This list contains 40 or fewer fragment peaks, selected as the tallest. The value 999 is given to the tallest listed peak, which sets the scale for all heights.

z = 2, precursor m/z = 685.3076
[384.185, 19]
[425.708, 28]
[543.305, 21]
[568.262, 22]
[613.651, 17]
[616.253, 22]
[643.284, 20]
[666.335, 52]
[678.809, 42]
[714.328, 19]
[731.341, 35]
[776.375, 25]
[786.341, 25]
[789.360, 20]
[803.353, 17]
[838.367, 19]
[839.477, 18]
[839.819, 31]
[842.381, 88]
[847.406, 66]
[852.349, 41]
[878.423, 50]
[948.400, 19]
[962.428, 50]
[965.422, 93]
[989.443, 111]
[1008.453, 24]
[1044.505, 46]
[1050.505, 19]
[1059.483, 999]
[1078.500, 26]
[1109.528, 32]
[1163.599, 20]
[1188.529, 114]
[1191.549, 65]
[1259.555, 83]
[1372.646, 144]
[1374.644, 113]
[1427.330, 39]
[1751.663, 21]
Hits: {"NPVEEIFTEEY": "40%", "other": "60%"}
Neutral mass: 1368.601 Da
Matched peaks:
1059.483 b9
1188.529 b10

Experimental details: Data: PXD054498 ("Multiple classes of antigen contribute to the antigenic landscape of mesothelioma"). Sample from Homo sapiens. Measurement was carried out with no protease digestion. The data come from Bruker Daltonics timsTOF series.